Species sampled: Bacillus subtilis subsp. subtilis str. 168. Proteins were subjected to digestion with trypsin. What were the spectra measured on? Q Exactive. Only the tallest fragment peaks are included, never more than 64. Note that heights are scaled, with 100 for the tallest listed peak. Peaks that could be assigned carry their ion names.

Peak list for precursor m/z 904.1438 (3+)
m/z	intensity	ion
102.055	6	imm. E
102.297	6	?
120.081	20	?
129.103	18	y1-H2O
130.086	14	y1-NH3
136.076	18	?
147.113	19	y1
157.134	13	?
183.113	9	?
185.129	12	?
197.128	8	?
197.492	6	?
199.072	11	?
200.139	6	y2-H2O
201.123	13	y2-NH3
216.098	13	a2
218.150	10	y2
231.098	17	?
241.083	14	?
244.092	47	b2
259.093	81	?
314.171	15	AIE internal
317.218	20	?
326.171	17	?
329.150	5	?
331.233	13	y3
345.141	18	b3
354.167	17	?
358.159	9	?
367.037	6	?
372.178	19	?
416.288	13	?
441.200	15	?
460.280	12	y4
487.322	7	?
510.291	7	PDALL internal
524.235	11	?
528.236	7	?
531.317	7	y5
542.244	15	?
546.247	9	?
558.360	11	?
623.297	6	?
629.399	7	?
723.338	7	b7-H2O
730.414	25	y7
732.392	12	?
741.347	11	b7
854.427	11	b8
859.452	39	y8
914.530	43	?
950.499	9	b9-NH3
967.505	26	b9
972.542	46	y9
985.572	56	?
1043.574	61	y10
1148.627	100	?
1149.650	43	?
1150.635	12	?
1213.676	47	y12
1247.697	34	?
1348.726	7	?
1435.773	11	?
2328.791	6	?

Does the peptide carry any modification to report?
No, there is none to report.

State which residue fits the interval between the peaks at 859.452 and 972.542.
The separation is 113.090, consistent with leucine or isoleucine (L/I) at residue mass 113.084.

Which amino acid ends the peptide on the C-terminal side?
Lysine (K)

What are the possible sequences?
NETPDALLIASGSEVGLAIEAQAELAK, probability 0.99